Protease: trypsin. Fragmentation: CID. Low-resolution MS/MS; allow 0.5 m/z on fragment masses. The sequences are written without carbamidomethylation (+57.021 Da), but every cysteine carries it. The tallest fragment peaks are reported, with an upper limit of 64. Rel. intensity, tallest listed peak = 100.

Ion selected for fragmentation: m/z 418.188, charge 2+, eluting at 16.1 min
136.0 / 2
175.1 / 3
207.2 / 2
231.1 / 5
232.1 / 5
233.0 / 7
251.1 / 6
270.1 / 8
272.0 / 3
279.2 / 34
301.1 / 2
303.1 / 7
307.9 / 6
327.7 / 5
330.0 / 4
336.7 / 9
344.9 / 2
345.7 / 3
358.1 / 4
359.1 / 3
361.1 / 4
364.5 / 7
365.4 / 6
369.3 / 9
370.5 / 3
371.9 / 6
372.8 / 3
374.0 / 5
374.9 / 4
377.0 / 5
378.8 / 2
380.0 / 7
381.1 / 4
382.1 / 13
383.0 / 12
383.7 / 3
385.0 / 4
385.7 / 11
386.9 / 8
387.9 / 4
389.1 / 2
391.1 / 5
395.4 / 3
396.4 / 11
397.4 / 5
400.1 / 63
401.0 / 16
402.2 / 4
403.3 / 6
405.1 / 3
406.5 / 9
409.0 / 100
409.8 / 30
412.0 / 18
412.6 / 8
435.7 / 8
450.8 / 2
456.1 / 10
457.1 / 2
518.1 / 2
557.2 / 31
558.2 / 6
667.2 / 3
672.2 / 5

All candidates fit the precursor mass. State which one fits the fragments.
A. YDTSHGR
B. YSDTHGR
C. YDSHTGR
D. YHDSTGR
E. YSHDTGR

Candidate A: YDTSHGR. Matches (b and y ions) = 10 for A, 7 for B, 7 for C, 6 for D and 7 for E.

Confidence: fairly high
Peak assignments: 175.1 is y1 | 251.1 is a2 | 279.2 is b2 or y5²⁺ | 336.7 is y6²⁺ | 369.3 is y3 | 370.5 is y3 iso1 | 380.0 is b3 | 409.0 is p-H2O²⁺ | 456.1 is y4 | 457.1 is y4 iso1 | 557.2 is y5 | 558.2 is y5 iso1 | 672.2 is y6